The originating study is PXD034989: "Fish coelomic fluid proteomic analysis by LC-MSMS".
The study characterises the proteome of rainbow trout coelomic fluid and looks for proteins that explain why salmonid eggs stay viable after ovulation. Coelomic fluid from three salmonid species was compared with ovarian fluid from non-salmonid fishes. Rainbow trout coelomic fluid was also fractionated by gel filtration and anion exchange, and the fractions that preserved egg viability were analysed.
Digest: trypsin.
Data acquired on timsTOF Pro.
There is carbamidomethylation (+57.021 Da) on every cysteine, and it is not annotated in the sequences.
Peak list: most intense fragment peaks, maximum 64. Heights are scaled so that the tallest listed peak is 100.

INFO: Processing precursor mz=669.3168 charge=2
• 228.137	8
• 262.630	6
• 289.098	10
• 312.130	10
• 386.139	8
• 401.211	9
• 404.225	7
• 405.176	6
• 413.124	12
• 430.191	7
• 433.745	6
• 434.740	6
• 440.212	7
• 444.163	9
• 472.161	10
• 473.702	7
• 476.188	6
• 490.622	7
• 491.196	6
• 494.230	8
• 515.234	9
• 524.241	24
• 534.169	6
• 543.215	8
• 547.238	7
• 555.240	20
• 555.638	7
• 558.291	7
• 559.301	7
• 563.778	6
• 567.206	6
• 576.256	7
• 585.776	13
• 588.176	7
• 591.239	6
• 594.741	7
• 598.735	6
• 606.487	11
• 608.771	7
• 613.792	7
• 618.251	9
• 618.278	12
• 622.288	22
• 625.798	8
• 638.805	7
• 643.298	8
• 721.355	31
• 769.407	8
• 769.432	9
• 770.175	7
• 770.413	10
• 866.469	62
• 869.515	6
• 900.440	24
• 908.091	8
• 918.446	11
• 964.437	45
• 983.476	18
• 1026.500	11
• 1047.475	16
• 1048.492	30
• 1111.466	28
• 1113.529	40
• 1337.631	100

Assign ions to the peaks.
866.469,y(8)
1113.529,y(10)
1026.500,y(9)
472.161,b(4)
312.130,b(3)
769.432,y(7)
401.211,y(3)
444.163,a(4)
625.798,y(11)++
433.745,y(8)++

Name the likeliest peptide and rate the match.
SHSCPPLSAPER, probability 0.99

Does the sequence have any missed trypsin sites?
No.

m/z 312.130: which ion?
Ion: b(3). m/z: 312.130. Corresponds to the first 3 residues (SHS), charge 1+.

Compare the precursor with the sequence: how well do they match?
The deviation from the calculated m/z of 669.3170 is -0.3 ppm.

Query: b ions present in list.
b3 and b4.